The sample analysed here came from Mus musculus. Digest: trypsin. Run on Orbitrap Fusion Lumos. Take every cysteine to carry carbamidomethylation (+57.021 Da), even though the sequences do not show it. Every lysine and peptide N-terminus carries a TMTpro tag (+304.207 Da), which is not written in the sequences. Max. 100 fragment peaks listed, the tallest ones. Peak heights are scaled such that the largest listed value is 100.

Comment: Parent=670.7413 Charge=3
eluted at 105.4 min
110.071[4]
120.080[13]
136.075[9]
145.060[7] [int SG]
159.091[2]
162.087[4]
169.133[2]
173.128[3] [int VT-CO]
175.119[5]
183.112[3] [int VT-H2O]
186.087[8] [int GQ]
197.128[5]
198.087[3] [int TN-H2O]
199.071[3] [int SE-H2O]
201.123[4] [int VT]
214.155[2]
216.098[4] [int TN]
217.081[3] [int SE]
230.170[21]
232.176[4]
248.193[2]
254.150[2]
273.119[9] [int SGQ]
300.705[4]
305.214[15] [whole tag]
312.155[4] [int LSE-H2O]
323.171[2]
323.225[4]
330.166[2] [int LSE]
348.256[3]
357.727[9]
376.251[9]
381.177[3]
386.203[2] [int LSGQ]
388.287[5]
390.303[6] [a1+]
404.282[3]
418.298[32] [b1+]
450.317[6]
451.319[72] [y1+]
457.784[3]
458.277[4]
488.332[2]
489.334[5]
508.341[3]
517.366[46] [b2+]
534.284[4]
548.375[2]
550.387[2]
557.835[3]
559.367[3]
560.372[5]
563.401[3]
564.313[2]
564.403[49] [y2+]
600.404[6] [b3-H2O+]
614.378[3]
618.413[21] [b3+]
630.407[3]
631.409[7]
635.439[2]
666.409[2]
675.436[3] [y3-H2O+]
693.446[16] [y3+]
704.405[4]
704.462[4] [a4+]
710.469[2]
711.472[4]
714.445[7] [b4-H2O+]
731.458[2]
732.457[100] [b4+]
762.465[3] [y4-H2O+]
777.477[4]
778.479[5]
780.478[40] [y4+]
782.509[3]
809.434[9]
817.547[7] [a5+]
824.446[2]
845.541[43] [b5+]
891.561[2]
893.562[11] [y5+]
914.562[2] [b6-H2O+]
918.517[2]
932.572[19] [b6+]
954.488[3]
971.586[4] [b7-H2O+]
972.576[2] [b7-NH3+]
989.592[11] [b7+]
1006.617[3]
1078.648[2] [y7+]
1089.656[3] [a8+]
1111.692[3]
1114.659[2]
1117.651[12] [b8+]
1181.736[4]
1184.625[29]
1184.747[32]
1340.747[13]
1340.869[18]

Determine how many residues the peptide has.
13 residues.

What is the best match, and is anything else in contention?
LVTNLSGQLSELK
How sure: 99%
Further peaks fit a co-eluting peptide: ALAAFLK (2+, m/z 671.44): b2+ 489.334, b3+ 560.372, b4+ 631.409, y3+ 711.472, b5+ 778.479, y4+ 782.509, b6+ 891.561